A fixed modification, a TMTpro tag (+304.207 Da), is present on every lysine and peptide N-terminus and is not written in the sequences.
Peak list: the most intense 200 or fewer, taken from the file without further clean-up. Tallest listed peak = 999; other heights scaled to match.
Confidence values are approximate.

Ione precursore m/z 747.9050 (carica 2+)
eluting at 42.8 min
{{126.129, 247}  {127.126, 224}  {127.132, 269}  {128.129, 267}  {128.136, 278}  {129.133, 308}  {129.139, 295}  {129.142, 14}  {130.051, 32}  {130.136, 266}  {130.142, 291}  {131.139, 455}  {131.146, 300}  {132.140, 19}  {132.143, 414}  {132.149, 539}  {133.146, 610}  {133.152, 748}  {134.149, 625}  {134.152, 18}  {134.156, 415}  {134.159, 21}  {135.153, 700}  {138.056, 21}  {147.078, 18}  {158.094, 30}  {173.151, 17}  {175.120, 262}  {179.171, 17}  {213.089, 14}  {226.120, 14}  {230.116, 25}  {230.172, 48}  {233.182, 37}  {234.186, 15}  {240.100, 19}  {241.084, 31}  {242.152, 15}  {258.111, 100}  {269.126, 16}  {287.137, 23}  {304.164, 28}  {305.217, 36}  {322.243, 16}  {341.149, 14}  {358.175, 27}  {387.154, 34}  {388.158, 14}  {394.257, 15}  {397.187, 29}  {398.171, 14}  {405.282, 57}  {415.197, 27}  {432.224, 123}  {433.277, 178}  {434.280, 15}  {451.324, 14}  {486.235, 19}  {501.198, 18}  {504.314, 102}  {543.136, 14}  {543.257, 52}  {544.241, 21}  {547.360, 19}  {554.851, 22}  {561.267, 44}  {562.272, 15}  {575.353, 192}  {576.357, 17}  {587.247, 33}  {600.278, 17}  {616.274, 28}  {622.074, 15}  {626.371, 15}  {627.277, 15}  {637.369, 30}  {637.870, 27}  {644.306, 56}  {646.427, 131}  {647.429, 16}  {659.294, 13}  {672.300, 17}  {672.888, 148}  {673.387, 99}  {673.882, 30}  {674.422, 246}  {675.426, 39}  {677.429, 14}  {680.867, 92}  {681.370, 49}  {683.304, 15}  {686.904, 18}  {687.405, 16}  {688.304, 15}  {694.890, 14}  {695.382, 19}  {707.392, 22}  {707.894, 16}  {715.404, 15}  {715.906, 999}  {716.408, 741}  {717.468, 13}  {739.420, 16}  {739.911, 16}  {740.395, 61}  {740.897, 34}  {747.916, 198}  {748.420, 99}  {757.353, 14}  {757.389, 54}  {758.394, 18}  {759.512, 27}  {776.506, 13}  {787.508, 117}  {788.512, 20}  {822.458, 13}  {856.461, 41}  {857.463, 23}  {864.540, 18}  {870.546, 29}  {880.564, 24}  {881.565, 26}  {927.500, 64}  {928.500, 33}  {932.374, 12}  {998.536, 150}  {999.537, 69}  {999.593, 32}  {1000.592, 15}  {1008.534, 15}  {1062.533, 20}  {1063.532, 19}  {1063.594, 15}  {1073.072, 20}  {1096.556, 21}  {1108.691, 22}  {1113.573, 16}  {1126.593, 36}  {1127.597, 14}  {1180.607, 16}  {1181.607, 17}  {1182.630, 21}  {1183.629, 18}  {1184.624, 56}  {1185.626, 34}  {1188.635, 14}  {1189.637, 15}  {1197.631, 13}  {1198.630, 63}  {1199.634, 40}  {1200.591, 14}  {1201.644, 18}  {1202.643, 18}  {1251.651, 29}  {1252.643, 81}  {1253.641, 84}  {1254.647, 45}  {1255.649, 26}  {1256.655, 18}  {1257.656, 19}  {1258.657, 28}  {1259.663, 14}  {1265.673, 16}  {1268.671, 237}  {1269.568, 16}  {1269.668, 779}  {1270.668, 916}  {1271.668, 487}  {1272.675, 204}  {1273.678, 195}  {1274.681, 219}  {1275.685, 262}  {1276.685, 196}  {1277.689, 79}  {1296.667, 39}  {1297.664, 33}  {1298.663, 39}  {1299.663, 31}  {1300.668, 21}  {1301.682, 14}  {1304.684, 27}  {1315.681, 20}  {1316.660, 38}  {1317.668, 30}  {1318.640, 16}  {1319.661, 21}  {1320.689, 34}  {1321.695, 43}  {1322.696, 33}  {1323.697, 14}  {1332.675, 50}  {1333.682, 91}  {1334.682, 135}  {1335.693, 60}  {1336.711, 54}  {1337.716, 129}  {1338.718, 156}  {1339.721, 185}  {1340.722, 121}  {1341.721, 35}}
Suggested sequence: QAAVLM(ox)EQER (secure)
PTMs: oxidation on M6
Elemental formula: C56[13C]7H108N16[15N]2O21S
Calculated mass: 1493.7833 Da
Mass error: +8.1 ppm
Backbone bonds with an ion: 9 of 9
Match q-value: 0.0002
From protein: Splicing factor 3B subunit 2 (Sf3b2, Q3UJB0)
Protein positions: 166-175
Neutral mass: 1493.795 Da
Residues the ladder does not order: none
Assigned peaks:
- 126.129: tag reporter
- 127.126: tag reporter
- 127.132: tag reporter
- 128.129: tag reporter
- 128.136: tag reporter
- 129.133: tag reporter
- 129.139: tag reporter
- 129.142: tag reporter
- 130.136: tag reporter
- 130.142: tag reporter
- 131.139: tag reporter
- 131.146: tag reporter
- 132.140: tag reporter
- 132.143: tag reporter
- 132.149: tag reporter
- 133.146: tag reporter
- 133.152: tag reporter
- 134.149: tag reporter
- 134.152: tag reporter
- 134.156: tag reporter
- 134.159: tag reporter
- 135.153: tag reporter
- 158.094: y_1-NH3
- 175.120: y_1
- 287.137: y_2-NH3
- 304.164: y_2
- 305.217: cleaved tag
- 405.282: a_1
- 415.197: y_3-NH3
- 432.224: y_3
- 433.277: b_1
- 434.280: b_1 isotope
- 504.314: b_2
- 543.257: y_4-H2O
- 544.241: y_4-NH3
- 547.360: a_3
- 561.267: y_4
- 562.272: y_4 isotope
- 575.353: b_3
- 576.357: b_3 isotope
- 644.306: y_5-CH4SO
- 646.427: a_4
- 647.429: a_4 isotope
- 674.422: b_4
- 675.426: b_4 isotope
- 715.906: precursor-CH4SO^2
- 716.408: precursor-CH4SO^2 isotope
- 757.389: y_6-CH4SO
- 758.394: y_6-CH4SO isotope
- 759.512: a_5
- 787.508: b_5
- 788.512: b_5 isotope
- 856.461: y_7-CH4SO
- 857.463: y_7-CH4SO isotope
- 870.546: b_6-CH4SO
- 927.500: y_8-CH4SO
- 928.500: y_8-CH4SO isotope
- 998.536: y_9-CH4SO
- 999.537: y_9-CH4SO isotope
- 999.593: b_7-CH4SO
- 1000.592: b_7-CH4SO isotope
- 1062.533: y_9
- 1063.532: y_9 isotope
- 1063.594: b_7
- 1320.689: b_9
- 1321.695: b_9 isotope
- 1322.696: b_9 2nd isotope
- 1323.697: b_9 3rd isotope

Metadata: Sample origin: Mus musculus. Sample details: run type: fraction series; material: cerebellum; fraction: 42. Enzymatic digestion was performed using trypsin. Data were collected with HCD fragmentation on Orbitrap Exploris 480.